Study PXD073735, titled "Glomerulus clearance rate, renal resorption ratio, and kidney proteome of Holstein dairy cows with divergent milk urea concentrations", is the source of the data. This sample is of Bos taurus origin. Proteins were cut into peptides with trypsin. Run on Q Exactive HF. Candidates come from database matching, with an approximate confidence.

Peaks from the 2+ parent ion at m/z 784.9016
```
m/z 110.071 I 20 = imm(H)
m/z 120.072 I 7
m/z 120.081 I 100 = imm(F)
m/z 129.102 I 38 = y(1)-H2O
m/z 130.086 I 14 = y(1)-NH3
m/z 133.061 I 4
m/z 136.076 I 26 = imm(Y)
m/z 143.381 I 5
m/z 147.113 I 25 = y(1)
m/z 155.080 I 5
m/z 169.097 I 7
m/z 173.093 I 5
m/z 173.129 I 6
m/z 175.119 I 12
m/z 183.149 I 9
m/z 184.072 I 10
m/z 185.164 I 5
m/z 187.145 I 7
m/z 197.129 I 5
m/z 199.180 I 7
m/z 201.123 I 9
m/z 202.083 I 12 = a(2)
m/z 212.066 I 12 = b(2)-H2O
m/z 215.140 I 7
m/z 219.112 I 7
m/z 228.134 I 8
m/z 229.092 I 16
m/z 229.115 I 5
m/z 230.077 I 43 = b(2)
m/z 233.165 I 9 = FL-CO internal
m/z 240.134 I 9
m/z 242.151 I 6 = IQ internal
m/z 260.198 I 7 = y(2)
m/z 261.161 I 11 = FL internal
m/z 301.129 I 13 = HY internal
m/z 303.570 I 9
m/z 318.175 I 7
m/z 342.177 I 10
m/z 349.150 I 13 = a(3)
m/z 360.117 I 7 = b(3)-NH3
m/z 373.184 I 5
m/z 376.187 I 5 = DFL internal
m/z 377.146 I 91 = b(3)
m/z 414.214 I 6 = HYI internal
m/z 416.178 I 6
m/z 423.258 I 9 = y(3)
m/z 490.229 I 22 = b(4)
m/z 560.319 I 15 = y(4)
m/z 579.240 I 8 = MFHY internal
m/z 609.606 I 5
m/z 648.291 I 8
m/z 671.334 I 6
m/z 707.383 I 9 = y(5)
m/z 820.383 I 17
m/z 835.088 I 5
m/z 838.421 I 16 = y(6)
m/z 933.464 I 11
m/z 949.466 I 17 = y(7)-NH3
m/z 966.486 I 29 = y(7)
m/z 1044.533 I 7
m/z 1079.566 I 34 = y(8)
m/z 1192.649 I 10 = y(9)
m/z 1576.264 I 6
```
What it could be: {"NDFLIQMFHYIK": "99%"}
Molecular formula: C75H109N17O18S; Monoisotopic mass: 1567.7857 Da; Precursor mass error: +1.9 ppm; Species: Bos taurus; Residues whose order the peaks leave open: N1-D2